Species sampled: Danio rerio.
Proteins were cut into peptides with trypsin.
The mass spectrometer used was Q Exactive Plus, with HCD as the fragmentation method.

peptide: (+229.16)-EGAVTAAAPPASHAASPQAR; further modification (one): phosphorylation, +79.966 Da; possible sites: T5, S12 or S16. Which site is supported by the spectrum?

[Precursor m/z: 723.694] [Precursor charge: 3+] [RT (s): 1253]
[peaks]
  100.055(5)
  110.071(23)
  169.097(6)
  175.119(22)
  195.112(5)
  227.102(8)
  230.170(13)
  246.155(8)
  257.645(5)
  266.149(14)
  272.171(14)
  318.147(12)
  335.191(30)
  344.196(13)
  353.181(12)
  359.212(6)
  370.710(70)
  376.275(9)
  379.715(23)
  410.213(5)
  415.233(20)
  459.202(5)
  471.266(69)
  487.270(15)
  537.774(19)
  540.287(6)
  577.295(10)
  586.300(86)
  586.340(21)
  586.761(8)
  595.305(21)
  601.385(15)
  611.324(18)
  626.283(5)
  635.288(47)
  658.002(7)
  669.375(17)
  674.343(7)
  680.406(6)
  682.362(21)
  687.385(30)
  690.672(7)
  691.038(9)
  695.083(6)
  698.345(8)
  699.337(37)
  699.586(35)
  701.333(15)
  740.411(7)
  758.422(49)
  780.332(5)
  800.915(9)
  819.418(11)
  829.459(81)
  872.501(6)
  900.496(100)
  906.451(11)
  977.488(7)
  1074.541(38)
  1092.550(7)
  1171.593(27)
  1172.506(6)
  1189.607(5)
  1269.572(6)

Agreement with y8(2+) at 459.202 and y7 at 780.332 is found for S16 but not for S12. A fit to b6 at 758.422, b7 at 829.459 and b8 at 900.496 is obtained with S16 and not with T5. (+229.16)-EGAVTAAAPPASHAAS(+79.97)PQAR, with S16 as the site.

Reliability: 99%
Labelled peaks: immonium H (110.071); int. AP (169.097); y1 (175.119); int. PP (195.112); intact tag (230.170); y2 (246.155); int. APP (266.149); int. PPAS (353.181); b1 (359.212); y8-H3PO4(2+) (410.213); y8(2+) (459.202); y4 (471.266); b3 (487.270); y11-H3PO4(2+) (537.774); y5-H3PO4 (540.287); y12-H3PO4(2+) (586.300); b4 (586.340); y11(2+) (586.761); y6-H3PO4 (611.324); y12-H2O(2+) (626.283); y12(2+) (635.288); b5-H2O (669.375); y7-H3PO4 (682.362); b5 (687.385); precursor-H3PO4(3+) (691.038); b6-H2O (740.411); b6 (758.422); y7 (780.332); b16-H3PO4(2+) (800.915); y8-H3PO4 (819.418); b7 (829.459); a8 (872.501); b8 (900.496); y9-H3PO4 (906.451); y10-H3PO4 (977.488); y11-H3PO4 (1074.541); y12-H3PO4 (1171.593); y12 (1269.572)